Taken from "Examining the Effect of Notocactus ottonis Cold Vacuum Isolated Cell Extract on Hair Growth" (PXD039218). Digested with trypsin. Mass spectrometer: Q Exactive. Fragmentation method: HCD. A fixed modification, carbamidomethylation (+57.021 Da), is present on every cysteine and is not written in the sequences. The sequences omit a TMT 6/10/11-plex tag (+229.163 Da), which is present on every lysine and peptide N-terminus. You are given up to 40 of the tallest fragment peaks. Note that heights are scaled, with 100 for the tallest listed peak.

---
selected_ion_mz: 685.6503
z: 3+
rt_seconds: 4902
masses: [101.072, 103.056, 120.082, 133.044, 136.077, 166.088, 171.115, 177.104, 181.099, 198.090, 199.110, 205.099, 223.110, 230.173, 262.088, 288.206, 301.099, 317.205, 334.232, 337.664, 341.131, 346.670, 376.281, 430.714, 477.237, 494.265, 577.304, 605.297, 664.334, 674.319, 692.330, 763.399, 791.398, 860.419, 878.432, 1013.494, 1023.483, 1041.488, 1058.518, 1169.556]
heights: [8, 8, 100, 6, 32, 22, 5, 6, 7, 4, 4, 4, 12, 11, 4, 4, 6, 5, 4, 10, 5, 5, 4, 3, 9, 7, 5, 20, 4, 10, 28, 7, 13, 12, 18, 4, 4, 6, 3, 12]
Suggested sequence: SCQSVSYQPTCGTGFF (prob. 98%)
Modifications: only the fixed ones
Calculated monoisotopic mass: 2053.9077 Da
Precursor error: +10.4 ppm
Intensity explained: 83%
Cleavages seen: 9 of 15
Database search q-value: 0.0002
Order not fixed by the main ion series: P9-F15
Matched peaks: 120.082: immonium F, 136.077: immonium Y, 692.330: b4, 166.088: y1, 605.297: b3, 878.432: b6, 791.398: b5, 860.419: b6-H2O, 1169.556: b8, 230.173: tag ion, 674.319: b4-H2O, 477.237: b2, 101.072: immonium Q, 181.099: int(PT-H2O), 763.399: a5, 133.044: immonium C(cam), 1041.488: b7, 177.104: int(GF-CO), 577.304: a3, 317.205: b1, 171.115: int(PT-CO), 664.334: a4, 205.099: int(GF), 199.110: int(PT), 262.088: int(TC), 1023.483: b7-H2O, 1013.494: a7